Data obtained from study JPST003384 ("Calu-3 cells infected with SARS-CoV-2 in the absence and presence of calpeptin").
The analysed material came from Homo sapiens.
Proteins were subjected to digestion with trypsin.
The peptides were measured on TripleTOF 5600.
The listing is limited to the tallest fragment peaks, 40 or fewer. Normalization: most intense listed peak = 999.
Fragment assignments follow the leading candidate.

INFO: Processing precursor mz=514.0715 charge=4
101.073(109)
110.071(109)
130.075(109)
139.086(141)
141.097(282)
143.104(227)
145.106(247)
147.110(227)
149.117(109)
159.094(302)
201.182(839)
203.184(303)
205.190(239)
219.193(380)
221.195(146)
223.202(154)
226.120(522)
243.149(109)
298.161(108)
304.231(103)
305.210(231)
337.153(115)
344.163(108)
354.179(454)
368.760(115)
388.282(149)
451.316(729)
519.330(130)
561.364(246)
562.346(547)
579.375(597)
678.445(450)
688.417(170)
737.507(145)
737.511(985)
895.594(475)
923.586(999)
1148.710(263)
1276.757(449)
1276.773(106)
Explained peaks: 226.120 = internal PQ, 305.210 = intact tag, 354.179 = internal PQQ, 451.316 = y1, 561.364 = y2-H2O, 562.346 = y2-NH3, 579.375 = y2, 678.445 = y3, 688.417 = b6++, 737.511 = b1, 895.594 = a2, 923.586 = b2, 1148.710 = b4, 1276.757 = b5
Peptide matches:
1) [iTRAQ8plex]-K[iTRAQ8plex]WPQQVVQK[iTRAQ8plex] - very high, 99%
Formula: C74[13C]21H157N24[15N]3O22
Monoisotopic mass: 2052.2612 Da
Error: -2.1 ppm
Share of listed intensity explained: 58%
Cleavages seen: 7 of 8
From protein: High mobility group protein HMGI-C (HMGA2, P52926)
Location: 82-90
Organism: Homo sapiens
Neutral mass: 2052.257 Da
Stretches of unproven order: P3-Q4